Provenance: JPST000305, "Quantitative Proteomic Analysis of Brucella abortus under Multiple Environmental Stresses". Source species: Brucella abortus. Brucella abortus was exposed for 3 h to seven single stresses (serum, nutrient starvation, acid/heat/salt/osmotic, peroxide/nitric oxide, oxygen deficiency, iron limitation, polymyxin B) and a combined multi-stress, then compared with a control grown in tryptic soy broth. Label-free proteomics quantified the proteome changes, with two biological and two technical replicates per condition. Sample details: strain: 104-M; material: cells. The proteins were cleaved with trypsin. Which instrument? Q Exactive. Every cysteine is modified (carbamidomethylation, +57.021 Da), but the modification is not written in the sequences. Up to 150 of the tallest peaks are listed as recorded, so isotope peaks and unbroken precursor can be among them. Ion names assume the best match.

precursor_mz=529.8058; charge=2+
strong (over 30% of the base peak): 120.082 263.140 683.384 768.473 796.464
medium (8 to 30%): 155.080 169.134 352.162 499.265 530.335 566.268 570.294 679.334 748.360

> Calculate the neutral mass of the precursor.
1057.597 Da, found by subtracting 1.00728 from the m/z and multiplying the difference by 2.

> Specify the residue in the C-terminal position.
F, phenylalanine.

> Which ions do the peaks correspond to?
imm. F 120.082 | y2 263.140 | b4 499.265 | b5 570.294 | b6 683.384 | a7 768.473 | b7 796.464

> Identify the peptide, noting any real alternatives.
NRLDAIIPF
Confidence: 99%

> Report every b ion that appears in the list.
b4, b5, b6 and b7.

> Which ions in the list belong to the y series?
y2.